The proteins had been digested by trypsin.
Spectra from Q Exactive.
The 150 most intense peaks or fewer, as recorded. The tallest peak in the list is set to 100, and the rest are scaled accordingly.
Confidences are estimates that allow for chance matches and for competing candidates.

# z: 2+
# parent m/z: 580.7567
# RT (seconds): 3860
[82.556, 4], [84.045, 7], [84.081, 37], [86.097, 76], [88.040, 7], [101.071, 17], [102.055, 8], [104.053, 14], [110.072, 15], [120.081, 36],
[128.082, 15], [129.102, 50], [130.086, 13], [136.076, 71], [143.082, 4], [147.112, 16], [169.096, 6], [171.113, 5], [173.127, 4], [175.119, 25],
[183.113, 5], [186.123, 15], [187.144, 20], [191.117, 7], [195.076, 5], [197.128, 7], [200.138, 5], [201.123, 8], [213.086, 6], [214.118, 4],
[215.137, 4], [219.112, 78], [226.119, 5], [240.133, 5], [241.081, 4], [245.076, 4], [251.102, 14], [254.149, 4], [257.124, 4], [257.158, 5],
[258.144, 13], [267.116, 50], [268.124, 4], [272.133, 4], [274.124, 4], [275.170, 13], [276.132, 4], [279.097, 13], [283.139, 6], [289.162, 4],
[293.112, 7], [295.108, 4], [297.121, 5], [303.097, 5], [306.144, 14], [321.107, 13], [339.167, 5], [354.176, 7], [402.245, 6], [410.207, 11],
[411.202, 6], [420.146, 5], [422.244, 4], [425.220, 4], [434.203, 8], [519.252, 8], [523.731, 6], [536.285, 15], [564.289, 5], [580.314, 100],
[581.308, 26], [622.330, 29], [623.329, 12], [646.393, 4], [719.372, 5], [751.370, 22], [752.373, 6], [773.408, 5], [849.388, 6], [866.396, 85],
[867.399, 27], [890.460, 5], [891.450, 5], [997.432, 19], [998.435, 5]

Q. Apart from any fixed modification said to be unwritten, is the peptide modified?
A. None to report.

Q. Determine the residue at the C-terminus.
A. Arginine, written R.

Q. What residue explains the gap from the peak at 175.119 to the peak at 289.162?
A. Spacing 114.043 -> asparagine (N), residue mass 114.043.

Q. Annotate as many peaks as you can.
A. 84.045 -> immonium E-H2O | 86.097 -> immonium L/I | 88.040 -> immonium D | 102.055 -> immonium E | 104.053 -> immonium M | 136.076 -> immonium Y | 175.119 -> y1+ | 267.116 -> a2+ | 272.133 -> y2-NH3+ | 289.162 -> y2+ | 295.108 -> b2+ | 402.245 -> y3+ | 622.330 -> y5+ | 623.329 -> y5+ M+1 | 751.370 -> y6+ | 752.373 -> y6+ M+1 | 866.396 -> y7+ | 867.399 -> y7+ M+1 | 997.432 -> y8+ | 998.435 -> y8+ M+1

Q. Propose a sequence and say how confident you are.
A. YMDEGYINR (high)

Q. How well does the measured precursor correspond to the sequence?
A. Calculated m/z: 580.7557; error: +1.8 ppm.